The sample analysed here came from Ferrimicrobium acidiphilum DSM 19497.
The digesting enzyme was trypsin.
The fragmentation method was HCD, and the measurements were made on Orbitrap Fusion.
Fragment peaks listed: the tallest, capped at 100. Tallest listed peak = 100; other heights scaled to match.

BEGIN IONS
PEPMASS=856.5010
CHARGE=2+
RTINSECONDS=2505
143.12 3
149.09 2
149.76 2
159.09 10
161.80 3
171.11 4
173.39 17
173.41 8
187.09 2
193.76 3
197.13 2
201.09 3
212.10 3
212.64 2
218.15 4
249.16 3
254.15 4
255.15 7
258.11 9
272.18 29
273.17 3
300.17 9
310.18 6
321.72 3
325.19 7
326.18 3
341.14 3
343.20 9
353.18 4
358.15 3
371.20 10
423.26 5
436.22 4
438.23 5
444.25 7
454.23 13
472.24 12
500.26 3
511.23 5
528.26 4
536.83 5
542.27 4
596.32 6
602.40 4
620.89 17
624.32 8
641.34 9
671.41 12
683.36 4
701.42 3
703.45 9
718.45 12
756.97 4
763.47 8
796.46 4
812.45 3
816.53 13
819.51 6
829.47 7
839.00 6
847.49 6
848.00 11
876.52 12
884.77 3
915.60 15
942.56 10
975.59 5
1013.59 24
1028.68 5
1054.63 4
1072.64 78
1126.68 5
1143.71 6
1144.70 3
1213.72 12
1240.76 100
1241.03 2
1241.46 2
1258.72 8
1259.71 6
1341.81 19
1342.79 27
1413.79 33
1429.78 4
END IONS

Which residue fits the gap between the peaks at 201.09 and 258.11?
Observed 57.02, residue mass 57.02, matched to glycine (G).

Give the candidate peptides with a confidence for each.
EAGLTPDIVLTSVLKR [99%]

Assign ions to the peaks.
201.09 = b2 | 258.11 = b3 | 343.20 = AGLT internal | 353.18 = b4-H2O | 444.25 = a5 | 454.23 = b5-H2O | 472.24 = b5 | 602.40 = y5 | 620.89 = y11++ | 671.41 = y12++ | 703.45 = y6 | 816.53 = y7 | 847.49 = precursor-H2O++ | 915.60 = y8 | 1028.68 = y9 | 1126.68 = y10-NH3 | 1143.71 = y10 | 1240.76 = y11 | 1341.81 = y12
Likely also present: WIAESIALQQELIAK/2 at m/z 856.98, with 218.15 = y2 | 300.17 = b2 | 701.42 = y6 | 942.56 = y8 | 1013.59 = y9 | 1213.72 = y11 | 1413.79 = y13